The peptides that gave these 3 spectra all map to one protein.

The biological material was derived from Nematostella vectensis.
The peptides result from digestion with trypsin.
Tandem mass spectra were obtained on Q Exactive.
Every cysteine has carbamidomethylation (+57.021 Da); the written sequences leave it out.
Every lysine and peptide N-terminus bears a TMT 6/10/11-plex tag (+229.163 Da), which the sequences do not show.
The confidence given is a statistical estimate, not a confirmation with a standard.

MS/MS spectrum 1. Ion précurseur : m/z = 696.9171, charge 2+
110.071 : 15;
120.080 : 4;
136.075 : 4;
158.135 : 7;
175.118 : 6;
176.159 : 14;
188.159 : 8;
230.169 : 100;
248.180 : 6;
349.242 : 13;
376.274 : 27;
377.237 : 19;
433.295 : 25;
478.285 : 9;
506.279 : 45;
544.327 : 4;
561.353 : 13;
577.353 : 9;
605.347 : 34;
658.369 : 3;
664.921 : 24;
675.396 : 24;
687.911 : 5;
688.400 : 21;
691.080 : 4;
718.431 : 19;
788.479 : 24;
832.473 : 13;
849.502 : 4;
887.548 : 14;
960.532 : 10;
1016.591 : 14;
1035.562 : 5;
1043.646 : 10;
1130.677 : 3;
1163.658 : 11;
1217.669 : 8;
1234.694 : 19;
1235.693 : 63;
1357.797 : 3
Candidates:
- FEVLNQGK - 0.99
Marked peaks: 376.274 = y1, 433.295 = y2, 561.353 = y3, 675.396 = y4, 788.479 = y5, 887.548 = y6, 1016.591 = y7, 377.237 = b1, 506.279 = b2, 605.347 = b3, 718.431 = b4, 832.473 = b5, 960.532 = b6, 544.327 = y3-NH3, 658.369 = y4-NH3, 349.242 = a1, 478.285 = a2, 577.353 = a3, 687.911 = p-H2O²⁺, 688.400 = p-NH3²⁺, 120.080 = imm. F, 230.169 = tag ion

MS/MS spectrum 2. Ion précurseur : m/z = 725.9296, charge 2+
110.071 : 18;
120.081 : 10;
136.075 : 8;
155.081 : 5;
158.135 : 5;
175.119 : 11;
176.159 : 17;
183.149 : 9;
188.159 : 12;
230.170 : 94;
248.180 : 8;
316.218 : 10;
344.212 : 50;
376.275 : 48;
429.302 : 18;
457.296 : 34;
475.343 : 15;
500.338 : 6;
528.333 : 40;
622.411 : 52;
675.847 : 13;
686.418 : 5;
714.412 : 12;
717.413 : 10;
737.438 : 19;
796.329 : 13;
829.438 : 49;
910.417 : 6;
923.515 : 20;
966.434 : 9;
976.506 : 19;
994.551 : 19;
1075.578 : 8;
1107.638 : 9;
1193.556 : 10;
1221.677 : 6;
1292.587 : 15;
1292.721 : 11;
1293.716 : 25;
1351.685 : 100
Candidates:
- NLAWDFVK - 0.99
Marked peaks: 376.275 = y1, 475.343 = y2, 622.411 = y3, 737.438 = y4, 923.515 = y5, 994.551 = y6, 1107.638 = y7, 344.212 = b1, 457.296 = b2, 528.333 = b3, 714.412 = b4, 829.438 = b5, 976.506 = b6, 1075.578 = b7, 316.218 = a1, 429.302 = a2, 500.338 = a3, 686.418 = a4, 717.413 = p-NH3²⁺, 120.081 = imm. F, 230.170 = tag ion

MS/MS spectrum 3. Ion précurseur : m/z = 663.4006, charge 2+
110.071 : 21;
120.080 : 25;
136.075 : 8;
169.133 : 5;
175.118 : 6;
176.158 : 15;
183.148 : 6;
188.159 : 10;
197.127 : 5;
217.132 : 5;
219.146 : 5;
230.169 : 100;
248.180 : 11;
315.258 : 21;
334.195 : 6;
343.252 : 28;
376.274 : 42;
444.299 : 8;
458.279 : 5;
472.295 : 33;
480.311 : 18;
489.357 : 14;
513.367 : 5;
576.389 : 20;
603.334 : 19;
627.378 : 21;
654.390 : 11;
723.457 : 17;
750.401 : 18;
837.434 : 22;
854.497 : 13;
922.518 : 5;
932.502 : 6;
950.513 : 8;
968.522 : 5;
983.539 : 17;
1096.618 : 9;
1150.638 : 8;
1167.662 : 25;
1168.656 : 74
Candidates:
- LEMFSIK - 0.99
Marked peaks: 376.274 = y1, 489.357 = y2, 576.389 = y3, 723.457 = y4, 854.497 = y5, 983.539 = y6, 343.252 = b1, 472.295 = b2, 603.334 = b3, 750.401 = b4, 837.434 = b5, 950.513 = b6, 932.502 = b6-H2O, 315.258 = a1, 444.299 = a2, 922.518 = a6, 654.390 = p-H2O²⁺, 120.080 = imm. F, 230.169 = tag ion

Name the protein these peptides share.
Aminopeptidase (NEMVEDRAFT_v1g102784, A7S394).

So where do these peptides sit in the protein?
FEVLNQGK (64-71), LEMFSIK (85-91), NLAWDFVK (780-787).

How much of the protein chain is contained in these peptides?
Sequence coverage: 23/865 residues, 3%.